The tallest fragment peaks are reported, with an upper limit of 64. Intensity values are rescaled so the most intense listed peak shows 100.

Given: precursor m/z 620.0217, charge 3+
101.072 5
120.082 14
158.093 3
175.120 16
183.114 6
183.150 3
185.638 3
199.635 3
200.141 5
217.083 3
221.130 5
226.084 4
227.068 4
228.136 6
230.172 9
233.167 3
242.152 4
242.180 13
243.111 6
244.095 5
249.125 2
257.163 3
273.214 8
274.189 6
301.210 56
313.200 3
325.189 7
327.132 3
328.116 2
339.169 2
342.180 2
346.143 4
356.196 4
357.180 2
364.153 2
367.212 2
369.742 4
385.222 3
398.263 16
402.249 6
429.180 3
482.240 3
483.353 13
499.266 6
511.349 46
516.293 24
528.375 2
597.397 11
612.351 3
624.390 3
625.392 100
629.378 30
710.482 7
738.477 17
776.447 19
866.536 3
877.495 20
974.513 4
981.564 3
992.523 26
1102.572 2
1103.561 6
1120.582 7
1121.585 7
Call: [TMT6plex]-APINLQDTFLNQVR (99%)
Molecular formula: C80[13C]4H137N22[15N]O24 | Bonds covered: 13 of 13 | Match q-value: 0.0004 | Source protein: RNA-binding protein Hfq (hfq, B8FWE3) | Observed mass: 1857.043 Da
Interpreted peaks:
imm Q: 101.072
imm F: 120.082
y1-NH3: 158.093
y1: 175.120
IN-CO internal: 200.141
DT internal: 217.083
TF-CO internal: 221.130
IN internal: 228.136
intact tag: 230.172
LQ internal: 242.152
NQ internal: 243.111
QD internal: 244.095
TF internal: 249.125
y2-NH3: 257.163
a1: 273.214
y2: 274.189
b1: 301.210
PIN internal: 325.189
NQV internal: 342.180
DTF-H2O internal: 346.143
NLQ internal: 356.196
LQD internal: 357.180
DTF internal: 364.153
y3-NH3: 385.222
b2: 398.263
y3: 402.249
a3: 483.353
y4-NH3: 499.266
b3: 511.349
y4: 516.293
a4: 597.397
y5-NH3: 612.351
b4: 625.392
y5: 629.378
a5: 710.482
b5: 738.477
y6: 776.447
b6: 866.536
y7: 877.495
y8-H2O: 974.513
b7: 981.564
y8: 992.523
y9-H2O: 1102.572
y9-NH3: 1103.561
y9: 1120.582
y9 isotope: 1121.585

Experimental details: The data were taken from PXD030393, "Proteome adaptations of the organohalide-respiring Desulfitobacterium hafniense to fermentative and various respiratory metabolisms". Derived from Desulfitobacterium hafniense DCB-2. Sample conditions: strain: DCB-2; material: cells; extract: OFF-Gel peptide fraction; fraction: 06. Enzyme: trypsin. MS2 spectra: HCD, acquired on Orbitrap Fusion Lumos.